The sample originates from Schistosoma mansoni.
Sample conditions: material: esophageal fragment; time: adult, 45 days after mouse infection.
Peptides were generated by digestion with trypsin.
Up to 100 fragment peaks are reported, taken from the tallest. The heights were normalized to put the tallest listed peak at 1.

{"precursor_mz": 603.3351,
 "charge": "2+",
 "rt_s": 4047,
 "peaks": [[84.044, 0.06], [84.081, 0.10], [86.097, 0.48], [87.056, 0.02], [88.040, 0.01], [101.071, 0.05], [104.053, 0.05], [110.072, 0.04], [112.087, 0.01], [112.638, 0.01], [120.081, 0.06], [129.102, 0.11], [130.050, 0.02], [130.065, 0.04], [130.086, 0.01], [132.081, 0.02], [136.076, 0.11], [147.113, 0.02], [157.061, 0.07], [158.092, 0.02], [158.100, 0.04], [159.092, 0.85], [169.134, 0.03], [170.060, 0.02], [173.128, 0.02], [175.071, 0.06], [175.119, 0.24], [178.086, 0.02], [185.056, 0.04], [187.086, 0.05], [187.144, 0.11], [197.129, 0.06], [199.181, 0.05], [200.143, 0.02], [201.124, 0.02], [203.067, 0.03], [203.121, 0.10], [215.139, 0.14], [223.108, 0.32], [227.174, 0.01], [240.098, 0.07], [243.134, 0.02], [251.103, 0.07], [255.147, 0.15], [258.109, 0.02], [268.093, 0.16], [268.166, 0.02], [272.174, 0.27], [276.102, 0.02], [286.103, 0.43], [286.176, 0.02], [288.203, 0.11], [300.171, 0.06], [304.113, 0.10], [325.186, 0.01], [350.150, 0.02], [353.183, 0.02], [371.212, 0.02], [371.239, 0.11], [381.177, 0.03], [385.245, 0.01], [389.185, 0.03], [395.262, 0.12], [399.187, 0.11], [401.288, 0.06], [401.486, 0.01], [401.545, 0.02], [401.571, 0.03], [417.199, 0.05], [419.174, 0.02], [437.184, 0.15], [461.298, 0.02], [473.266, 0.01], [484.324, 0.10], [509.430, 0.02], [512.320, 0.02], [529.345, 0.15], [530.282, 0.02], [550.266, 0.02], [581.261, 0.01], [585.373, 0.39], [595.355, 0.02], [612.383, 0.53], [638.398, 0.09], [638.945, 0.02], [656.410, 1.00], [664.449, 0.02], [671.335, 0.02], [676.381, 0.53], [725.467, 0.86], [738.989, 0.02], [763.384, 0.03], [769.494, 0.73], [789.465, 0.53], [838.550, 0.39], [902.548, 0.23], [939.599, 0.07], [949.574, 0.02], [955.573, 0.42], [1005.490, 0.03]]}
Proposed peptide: SYWLATLVPR, very likely
Chemical formula: C58H88N14O14
Calculated mass: 1204.6604 Da
Error: -4.0 ppm
Cleavages seen: 8 of 9
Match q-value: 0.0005
Protein: Collagen IV NC1 domain-containing protein (A0A5K4EZW0)
Position in protein: 1626-1635
Species: Schistosoma mansoni
Neutral mass: 1204.656 Da
Order taken from the database: S1-Y2
Labelled peaks:
86.097: Imm-L/I
112.087: Imm-R-17
136.076: Imm-Y
158.092: y1-17
159.092: Imm-W
169.134: internal VP-28
175.119: y1
187.144: internal TL-28
197.129: internal VP
215.139: internal TL
223.108: a2
251.103: b2
255.147: y2-17
268.166: internal LAT-18
272.174: y2
286.176: internal LAT
300.171: internal WL
350.150: internal YW
371.239: y3
385.245: internal ATLV
419.174: b3-18
437.184: b3
484.324: y4
550.266: b4
585.373: y5
638.398: y6-18
656.410: y6
769.494: y7
955.573: y8